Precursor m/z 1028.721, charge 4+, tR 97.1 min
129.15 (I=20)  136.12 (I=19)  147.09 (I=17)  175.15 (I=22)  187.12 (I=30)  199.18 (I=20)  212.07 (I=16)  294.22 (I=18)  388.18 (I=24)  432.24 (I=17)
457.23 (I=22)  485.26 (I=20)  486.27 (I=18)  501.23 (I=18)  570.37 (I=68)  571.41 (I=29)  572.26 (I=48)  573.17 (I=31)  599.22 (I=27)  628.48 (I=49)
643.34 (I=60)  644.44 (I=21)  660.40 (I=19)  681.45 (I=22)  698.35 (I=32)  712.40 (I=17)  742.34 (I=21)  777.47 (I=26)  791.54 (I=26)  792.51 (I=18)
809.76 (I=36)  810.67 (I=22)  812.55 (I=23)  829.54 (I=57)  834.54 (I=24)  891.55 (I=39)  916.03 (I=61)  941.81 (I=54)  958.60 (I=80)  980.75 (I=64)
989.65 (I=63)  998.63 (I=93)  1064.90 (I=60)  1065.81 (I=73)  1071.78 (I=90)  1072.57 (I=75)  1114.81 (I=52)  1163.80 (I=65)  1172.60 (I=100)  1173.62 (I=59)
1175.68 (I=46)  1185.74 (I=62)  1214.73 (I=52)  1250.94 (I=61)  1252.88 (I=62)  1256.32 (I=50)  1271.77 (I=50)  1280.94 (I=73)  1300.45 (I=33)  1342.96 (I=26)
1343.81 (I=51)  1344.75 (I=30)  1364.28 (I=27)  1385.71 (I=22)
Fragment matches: y1 at 147.09; y2 at 294.22; y3 at 457.23; y4 at 572.26; y5 at 643.34; y6 at 742.34; y7 at 829.54; y8 at 958.60; y9 at 1071.78; y10 at 1172.60; y11 at 1271.77; y12 at 1385.71; b4 at 388.18; b6 at 681.45; b11(2+) at 628.48; b22(2+) at 1214.73; b25(2+) at 1364.28; y1-18 at 129.15; y7-17 at 812.55; imm. Y at 136.12; y5 isotope at 644.44; y10 isotope at 1173.62
Matches:
  DQGSRHDSEQDN[Ammonia-loss]SDNNTIFVQGLGENVTIESVADYFK [unlikely, 15%]
  DQGSRHDSEQDNSDN[Ammonia-loss]NTIFVQGLGENVTIESVADYFK [unlikely, 10%]
  DQGSRHDSEQ[Ammonia-loss]DNSDNNTIFVQGLGENVTIESVADYFK [unlikely, 5%]
The doubt is over which residue is modified.
Neutral mass: 4110.855 Da

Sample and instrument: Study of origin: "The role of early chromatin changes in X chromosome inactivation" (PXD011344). Sample organism: Mus musculus. Sample conditions: strain: TX1072 female embryonic stem cell line or derived clone; material: embryonic stem cell nuclear extract; extract: anti-FLAG immunoprecipitation, on-bead digest. Digested with trypsin. The mass spectrometer used was Orbitrap Fusion, with HCD as the fragmentation method. Fragment m/z values are accurate only to about 0.5.